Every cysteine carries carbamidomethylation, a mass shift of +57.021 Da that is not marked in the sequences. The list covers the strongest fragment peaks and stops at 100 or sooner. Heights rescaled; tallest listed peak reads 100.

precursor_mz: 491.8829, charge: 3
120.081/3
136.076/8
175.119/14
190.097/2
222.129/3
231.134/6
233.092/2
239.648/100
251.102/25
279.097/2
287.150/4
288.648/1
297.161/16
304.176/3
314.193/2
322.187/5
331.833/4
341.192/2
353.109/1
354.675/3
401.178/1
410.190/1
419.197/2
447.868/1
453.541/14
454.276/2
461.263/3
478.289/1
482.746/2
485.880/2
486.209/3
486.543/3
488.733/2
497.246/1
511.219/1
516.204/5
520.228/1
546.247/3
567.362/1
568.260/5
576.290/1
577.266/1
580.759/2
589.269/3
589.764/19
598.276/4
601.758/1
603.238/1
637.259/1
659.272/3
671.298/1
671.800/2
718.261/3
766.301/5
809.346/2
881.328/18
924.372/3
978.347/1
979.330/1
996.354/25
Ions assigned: 175.119 y1, 478.289 y3, 239.648 y3^2, 297.161 y4^2, 354.675 y5^2, 419.197 y6^2, 497.246 y7^2, 598.276 y9^2, 453.541 y10^3, 279.097 b2, 637.259 b5, 766.301 b6, 881.328 b7, 996.354 b8, 314.193 y2-NH3, 461.263 y3-NH3, 231.134 y3-NH3^2, 576.290 y4-NH3, 288.648 y4-NH3^2, 410.190 y6-H2O^2, 488.733 y7-NH3^2, 546.247 y8-NH3^2, 589.269 y9-H2O^2, 589.764 y9-NH3^2, 671.298 y10-NH3^2, 978.347 b8-H2O, 979.330 b8-NH3, 251.102 a2, 485.880 precursor-H2O^3, 486.209 precursor-NH3^3, 304.176 internal FR, 401.178 internal DRE, 516.204 internal DRED, 120.081 immonium F, 136.076 immonium Y, 486.543 precursor-NH3^3 isotope, 671.800 y10-NH3^2 isotope
Likeliest peptide: DYSDREDDFRR (confidence 0.99)
Formula: C60H88N20O24
Backbone bonds with an ion: 8 of 10
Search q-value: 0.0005
Neutral mass: 1472.627 Da

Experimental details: The proteins had been digested by trypsin. Instrument used: Orbitrap Fusion.